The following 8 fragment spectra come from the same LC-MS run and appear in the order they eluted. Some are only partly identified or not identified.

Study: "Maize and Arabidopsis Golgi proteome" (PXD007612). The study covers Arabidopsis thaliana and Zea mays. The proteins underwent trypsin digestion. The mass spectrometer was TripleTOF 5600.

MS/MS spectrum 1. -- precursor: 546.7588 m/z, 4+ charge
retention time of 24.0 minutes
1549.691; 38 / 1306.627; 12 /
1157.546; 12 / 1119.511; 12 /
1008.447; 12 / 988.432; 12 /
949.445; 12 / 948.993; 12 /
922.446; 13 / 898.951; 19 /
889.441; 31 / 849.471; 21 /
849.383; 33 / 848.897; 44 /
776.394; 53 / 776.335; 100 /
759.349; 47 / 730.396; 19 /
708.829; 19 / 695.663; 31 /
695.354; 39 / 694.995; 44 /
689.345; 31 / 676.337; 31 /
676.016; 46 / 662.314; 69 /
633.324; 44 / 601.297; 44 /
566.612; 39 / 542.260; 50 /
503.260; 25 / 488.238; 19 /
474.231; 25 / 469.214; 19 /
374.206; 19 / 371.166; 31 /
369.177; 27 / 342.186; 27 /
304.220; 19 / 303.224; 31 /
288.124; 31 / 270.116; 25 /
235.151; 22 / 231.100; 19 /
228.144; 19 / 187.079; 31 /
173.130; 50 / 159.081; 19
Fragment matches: 303.22 -> y2, 662.31 -> y5, 776.34 -> y6, 889.44 -> y7, 1306.63 -> y11, 1549.69 -> y13, 848.90 -> y14²⁺, 948.99 -> y16²⁺, 695.00 -> y18³⁺, 159.08 -> b2, 288.12 -> b3, 488.24 -> b5, 759.35 -> y6-NH3, 708.83 -> y12-H2O²⁺, 270.12 -> b3-H2O, 371.17 -> b4-H2O, 542.26 -> prec-H2O⁴⁺, 231.10 -> ET internal
Suggested sequence: TGETVFDKDSTNLNEDDKR
How sure: highly likely
Other candidates: none
Error: +3.8 ppm | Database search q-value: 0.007

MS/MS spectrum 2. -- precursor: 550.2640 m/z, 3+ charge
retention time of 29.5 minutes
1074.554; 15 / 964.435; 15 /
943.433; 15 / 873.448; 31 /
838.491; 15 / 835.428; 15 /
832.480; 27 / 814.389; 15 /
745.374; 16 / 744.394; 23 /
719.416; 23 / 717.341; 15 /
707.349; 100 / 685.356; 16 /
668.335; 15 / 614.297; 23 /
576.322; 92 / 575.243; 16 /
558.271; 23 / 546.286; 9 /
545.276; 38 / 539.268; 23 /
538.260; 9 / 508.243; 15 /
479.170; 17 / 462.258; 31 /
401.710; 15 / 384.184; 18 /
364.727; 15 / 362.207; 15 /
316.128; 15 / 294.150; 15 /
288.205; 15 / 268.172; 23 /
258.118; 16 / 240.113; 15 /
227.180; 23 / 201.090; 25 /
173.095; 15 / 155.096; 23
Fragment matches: 288.21 -> y2, 462.26 -> y4, 576.32 -> y5, 707.35 -> y6, 835.43 -> y7, 964.44 -> y8, 201.09 -> b2, 316.13 -> b3, 814.39 -> b7, 1074.55 -> y9-H2O, 538.26 -> y9-NH3²⁺, 539.27 -> b5-H2O, 173.10 -> a2
Suggested sequence: AEDQLQEQMNSSIR
How sure: highly likely
Other candidates: none
Error: +10.9 ppm | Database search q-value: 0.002

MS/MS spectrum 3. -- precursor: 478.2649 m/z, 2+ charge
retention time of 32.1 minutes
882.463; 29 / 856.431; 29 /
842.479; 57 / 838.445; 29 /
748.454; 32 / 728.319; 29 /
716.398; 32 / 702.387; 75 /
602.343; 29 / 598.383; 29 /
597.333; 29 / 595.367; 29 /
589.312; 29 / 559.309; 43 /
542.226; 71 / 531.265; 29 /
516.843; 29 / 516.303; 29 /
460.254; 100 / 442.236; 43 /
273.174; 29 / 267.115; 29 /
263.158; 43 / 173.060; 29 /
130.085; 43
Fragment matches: no ion series assigned
Suggested sequence: none found

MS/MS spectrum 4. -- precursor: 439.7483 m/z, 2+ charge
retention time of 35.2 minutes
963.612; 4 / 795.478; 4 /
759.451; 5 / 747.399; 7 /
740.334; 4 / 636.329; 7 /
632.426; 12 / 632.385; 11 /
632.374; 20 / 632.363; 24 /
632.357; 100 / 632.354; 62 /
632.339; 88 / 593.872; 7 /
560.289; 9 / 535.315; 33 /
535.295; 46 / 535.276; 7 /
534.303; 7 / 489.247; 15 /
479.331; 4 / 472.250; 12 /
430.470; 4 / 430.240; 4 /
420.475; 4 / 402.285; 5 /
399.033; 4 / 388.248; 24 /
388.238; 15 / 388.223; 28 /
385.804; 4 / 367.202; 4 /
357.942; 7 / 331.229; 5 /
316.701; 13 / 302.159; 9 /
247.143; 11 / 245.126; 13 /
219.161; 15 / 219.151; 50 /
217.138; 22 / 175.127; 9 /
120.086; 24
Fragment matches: 388.22 -> y4, 535.30 -> y5, 632.35 -> y6, 247.14 -> b2, 219.15 -> a2
Suggested sequence: FVPFGVGR
How sure: more likely than not
Other candidates: none

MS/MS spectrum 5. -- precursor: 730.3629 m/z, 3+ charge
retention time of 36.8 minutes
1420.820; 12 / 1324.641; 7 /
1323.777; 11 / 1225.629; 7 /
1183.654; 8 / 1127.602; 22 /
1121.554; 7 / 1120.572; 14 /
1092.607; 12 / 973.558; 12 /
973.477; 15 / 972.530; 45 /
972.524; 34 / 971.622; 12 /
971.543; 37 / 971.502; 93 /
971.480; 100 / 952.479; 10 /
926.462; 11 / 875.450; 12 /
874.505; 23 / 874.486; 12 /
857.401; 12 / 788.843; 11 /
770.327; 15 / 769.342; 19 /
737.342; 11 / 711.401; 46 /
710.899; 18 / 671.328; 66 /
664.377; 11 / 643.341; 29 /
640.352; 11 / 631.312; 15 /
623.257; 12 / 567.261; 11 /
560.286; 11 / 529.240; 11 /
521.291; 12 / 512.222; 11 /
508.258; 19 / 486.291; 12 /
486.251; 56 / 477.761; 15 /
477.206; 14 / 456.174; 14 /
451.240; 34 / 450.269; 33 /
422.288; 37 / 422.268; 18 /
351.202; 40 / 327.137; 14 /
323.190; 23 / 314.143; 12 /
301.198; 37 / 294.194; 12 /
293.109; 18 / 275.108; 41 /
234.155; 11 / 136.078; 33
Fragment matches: 301.20 -> y3, 521.29 -> y5, 874.49 -> y8, 971.50 -> y9, 486.25 -> y9²⁺, 1127.60 -> y11, 1323.78 -> y13, 1420.82 -> y14, 710.90 -> y14²⁺, 293.11 -> b2, 456.17 -> b3, 769.34 -> b6, 857.40 -> y8-NH3, 477.76 -> y9-NH3²⁺, 275.11 -> b2-H2O, 623.26 -> b5-H2O, 451.24 -> QQPP internal, 508.26 -> PPQQG internal, 512.22 -> YYGQ internal, 671.33 -> PPQQGY internal, 136.08 -> Imm-Y
Suggested sequence: (+42.01)-SYYGQQPPVGVPPQQGYPGK
How sure: highly likely
Other candidates: none
Error: +3.6 ppm | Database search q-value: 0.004

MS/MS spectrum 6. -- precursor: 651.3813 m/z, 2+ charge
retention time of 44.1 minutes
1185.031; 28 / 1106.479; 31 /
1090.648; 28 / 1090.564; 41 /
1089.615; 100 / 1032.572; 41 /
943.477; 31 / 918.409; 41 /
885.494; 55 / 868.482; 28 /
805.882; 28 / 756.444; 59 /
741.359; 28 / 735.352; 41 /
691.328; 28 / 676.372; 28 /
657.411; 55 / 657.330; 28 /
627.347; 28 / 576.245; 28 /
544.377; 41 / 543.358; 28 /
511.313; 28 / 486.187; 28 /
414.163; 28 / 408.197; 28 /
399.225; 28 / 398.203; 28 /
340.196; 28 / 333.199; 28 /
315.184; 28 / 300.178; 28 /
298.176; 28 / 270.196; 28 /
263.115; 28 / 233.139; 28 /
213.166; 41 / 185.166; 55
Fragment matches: 543.36 -> y5, 657.41 -> y6, 756.44 -> y7, 885.49 -> y8, 1032.57 -> y9, 1089.62 -> y10, 213.17 -> b2, 868.48 -> y8-NH3, 399.23 -> b4-H2O, 627.35 -> b6-H2O, 185.17 -> a2, 298.18 -> PLS internal
Suggested sequence: IVGFEVNPLSVK
How sure: highly likely
Other candidates: none
Error: +6.9 ppm | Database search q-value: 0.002 | Organism: Zea mays

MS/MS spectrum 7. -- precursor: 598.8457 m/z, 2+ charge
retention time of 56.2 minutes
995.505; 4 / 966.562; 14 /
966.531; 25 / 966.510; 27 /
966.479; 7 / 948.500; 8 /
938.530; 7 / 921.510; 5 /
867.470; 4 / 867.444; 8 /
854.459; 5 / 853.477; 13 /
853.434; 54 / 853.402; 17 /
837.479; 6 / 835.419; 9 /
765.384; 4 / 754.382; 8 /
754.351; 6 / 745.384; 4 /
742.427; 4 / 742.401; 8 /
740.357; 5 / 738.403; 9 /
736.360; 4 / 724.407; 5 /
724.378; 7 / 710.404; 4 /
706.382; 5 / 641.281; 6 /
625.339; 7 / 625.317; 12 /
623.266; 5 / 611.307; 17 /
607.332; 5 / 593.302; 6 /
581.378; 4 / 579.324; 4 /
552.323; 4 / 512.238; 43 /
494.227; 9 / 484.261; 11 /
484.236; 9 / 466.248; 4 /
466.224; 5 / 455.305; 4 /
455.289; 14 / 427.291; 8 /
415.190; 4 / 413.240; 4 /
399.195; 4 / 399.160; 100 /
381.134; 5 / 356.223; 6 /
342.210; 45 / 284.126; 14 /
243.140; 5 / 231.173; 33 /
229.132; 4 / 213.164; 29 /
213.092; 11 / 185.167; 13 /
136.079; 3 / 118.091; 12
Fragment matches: 231.17 -> y2, 742.40 -> y7, 213.16 -> b2, 342.21 -> b3, 455.29 -> b4, 552.32 -> b5, 738.40 -> b7, 853.43 -> b8, 966.51 -> b9, 724.38 -> y7-H2O, 837.48 -> y8-H2O, 835.42 -> b8-H2O, 948.50 -> b9-H2O, 185.17 -> a2, 427.29 -> a4, 710.40 -> a7, 938.53 -> a9, 284.13 -> PDA internal, 356.22 -> LEL internal, 413.24 -> ADIL internal, 415.19 -> DADI internal, 512.24 -> PDADI internal, 625.32 -> PDADIL internal
Suggested sequence: VLELPDADILV
How sure: highly likely
Other candidates: none
Error: +5.7 ppm | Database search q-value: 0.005

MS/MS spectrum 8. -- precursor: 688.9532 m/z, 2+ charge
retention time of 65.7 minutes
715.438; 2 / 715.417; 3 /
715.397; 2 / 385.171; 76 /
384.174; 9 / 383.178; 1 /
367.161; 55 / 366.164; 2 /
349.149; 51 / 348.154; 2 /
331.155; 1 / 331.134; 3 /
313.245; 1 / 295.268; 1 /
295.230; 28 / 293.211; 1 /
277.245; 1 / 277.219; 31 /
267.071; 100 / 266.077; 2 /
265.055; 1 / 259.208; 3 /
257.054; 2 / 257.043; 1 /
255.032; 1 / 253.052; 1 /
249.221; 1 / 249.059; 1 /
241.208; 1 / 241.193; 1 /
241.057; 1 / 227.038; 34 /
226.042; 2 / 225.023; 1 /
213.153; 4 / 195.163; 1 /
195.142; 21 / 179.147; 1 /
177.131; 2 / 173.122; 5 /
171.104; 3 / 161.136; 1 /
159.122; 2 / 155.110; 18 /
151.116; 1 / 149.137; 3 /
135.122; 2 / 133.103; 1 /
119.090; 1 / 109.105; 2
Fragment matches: no ion series assigned
Suggested sequence: not identified